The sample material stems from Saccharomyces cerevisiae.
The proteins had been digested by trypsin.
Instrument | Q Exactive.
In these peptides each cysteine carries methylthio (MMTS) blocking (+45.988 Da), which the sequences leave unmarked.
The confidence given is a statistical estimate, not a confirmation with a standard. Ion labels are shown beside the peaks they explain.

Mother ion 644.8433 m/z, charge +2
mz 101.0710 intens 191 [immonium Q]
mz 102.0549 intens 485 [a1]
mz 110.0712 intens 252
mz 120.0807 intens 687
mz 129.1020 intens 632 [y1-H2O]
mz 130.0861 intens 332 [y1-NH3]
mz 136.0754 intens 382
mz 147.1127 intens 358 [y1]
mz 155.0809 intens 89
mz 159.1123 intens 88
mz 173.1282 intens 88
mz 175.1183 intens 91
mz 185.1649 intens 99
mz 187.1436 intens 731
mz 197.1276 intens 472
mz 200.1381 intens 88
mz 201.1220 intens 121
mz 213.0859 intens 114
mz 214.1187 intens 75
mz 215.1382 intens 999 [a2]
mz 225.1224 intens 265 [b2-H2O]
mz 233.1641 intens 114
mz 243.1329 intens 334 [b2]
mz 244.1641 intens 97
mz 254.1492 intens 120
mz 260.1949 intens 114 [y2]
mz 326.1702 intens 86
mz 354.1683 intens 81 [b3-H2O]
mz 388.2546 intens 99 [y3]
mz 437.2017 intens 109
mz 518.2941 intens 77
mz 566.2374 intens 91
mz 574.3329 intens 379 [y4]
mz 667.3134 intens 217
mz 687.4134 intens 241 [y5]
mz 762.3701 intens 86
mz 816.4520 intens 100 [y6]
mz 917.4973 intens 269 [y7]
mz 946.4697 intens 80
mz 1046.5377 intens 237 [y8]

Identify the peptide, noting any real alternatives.
ELETELWQLK
ID confidence: near certain, 99%

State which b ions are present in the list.
b2.